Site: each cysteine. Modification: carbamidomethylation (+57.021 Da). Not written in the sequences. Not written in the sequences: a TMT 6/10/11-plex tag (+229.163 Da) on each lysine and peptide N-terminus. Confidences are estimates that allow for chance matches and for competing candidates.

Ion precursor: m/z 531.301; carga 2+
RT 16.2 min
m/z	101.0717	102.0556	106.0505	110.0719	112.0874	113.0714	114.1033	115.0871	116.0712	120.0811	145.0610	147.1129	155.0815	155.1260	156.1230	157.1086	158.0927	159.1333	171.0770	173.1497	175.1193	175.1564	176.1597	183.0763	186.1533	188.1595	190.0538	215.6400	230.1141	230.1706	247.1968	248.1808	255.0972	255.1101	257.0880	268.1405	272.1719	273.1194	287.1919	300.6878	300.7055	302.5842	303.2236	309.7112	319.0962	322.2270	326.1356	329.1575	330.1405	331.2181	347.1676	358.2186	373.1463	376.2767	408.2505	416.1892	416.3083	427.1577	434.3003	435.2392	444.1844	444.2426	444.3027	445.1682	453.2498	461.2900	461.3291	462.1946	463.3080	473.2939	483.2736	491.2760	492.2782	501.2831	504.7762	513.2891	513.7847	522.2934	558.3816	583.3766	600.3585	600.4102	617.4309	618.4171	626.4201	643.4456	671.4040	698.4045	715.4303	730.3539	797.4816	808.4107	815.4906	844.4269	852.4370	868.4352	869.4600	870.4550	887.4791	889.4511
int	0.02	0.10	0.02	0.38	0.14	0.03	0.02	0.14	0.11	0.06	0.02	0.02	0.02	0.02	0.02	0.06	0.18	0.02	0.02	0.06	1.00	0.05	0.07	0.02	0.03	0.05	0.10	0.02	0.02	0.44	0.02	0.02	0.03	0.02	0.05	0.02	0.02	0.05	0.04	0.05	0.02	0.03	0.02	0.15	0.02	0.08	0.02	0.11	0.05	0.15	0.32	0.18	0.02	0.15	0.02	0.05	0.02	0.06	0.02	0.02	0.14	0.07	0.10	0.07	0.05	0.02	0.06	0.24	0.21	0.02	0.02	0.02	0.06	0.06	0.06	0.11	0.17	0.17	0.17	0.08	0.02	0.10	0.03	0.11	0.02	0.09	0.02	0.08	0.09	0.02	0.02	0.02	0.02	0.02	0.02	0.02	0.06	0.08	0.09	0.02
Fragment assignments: y1 175.1193, y3 347.1676, y4 462.1946, b1 331.2181, b2 444.3027, b4 715.4303, b4(2+) 358.2186, b6 887.4791, b6(2+) 444.2426, y1-H2O 157.1086, y1-NH3 158.0927, y2-NH3 273.1194, y3-H2O 329.1575, y3-NH3 330.1405, y4-H2O 444.1844, y4-NH3 445.1682, b3-NH3 583.3766, b4-NH3 698.4045, b6-H2O 869.4600, b6-NH3 870.4550, b6-H2O(2+) 435.2392, a1 303.2236, a2 416.3083, parent-H2O(2+) 522.2934, Imm-R-NH3 112.0874, tag ion 230.1706
Match: TLRDGDR
Est. probability: 0.90
Modified residues: only the fixed ones | Matched intensity: 51% | Bonds covered: 5 of 6 | Protein: Obscurin (Obscn, A2AAJ9) | Residues the ladder does not order: G5-D6

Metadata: Organism: Mus musculus. Enzymatic digestion was performed using trypsin. Source instrument: Q Exactive HF.